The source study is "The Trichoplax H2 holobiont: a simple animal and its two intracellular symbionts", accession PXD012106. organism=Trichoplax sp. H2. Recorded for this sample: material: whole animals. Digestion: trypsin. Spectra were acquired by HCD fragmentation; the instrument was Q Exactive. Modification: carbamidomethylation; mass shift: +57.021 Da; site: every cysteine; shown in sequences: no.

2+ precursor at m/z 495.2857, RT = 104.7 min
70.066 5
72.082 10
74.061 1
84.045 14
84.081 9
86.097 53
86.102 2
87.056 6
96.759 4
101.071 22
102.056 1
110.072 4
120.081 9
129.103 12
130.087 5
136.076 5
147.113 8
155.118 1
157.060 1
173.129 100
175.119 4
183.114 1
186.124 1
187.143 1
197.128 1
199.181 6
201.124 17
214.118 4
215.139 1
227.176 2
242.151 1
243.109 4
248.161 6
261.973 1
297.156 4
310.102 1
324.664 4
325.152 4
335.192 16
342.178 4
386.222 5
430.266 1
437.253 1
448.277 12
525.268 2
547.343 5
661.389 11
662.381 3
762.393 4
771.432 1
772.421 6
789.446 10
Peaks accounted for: {"y1": 147.113, "y2": 248.161, "y3": 335.192, "y4": 448.277, "y5": 547.343, "y6": 661.389, "y7": 789.446, "b2": 201.124, "y1-H2O": 129.103, "y1-NH3": 130.087, "y4-H2O": 430.266, "y7-H2O": 771.432, "y7-NH3": 772.421, "y7-H2O^2+": 386.222, "b2-H2O": 183.114, "b5-NH3": 525.268, "a2": 173.129, "int. NV-CO": 186.124, "int. NV": 214.118, "int. LQ": 242.151, "int. QN": 243.109, "int. QNV": 342.178, "imm(V)": 72.082, "imm(T)": 74.061, "imm(Q-NH3)": 84.045, "imm(K-NH3)": 84.081, "imm(L/I)": 86.097, "imm(N)": 87.056, "imm(Q)": 101.071}
Potential peptides:
  SLQNVLSTK | 0.99
Modified residues: none
Calculated mass: 988.5553 Da
Precursor error: +1.6 ppm
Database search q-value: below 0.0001
Source protein: Thioredoxin domain-containing protein (TRIADDRAFT_53799, B3RQ72)
Location: 160-168
Neutral mass: 988.557 Da